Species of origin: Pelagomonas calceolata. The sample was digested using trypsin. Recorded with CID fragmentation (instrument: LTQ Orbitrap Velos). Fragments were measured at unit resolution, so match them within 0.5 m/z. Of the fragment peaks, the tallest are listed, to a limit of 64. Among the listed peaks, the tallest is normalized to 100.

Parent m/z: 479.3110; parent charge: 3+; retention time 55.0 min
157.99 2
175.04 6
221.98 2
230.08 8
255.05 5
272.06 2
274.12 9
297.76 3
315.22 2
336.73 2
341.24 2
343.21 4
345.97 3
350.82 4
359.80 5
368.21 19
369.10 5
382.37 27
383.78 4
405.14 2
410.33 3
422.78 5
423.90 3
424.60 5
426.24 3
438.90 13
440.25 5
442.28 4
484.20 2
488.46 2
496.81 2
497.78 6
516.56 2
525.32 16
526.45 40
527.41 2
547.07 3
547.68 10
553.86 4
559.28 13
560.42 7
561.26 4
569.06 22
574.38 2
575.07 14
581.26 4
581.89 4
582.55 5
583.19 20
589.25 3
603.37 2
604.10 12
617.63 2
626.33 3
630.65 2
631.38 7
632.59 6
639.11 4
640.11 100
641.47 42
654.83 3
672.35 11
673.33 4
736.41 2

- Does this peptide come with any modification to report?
  Yes, this peptide has a TMT 6/10/11-plex tag on the N-terminus and a TMT 6/10/11-plex tag on K2.

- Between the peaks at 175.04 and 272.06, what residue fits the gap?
  The gap amounts to 97.02; the matching residue is proline (P) at residue mass 97.05.

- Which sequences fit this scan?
  1) (+229.16)-IK(+229.16)FFGIPR	0.99

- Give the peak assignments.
  m/z 526.45: b5^2
m/z 583.19: b6^2
m/z 368.21: y3-NH3
m/z 547.68: y7^2
m/z 175.04: y1
m/z 369.10: y3-NH3 isotope
m/z 343.21: b1
m/z 442.28: y4
m/z 589.25: y5
m/z 272.06: y2
m/z 736.41: y6

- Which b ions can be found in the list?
  b1, b5 and b6.

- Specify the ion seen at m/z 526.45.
  The peak at m/z 526.45 comes from b5^2, that is, the first 5 residues (IKFFG), charge 2+.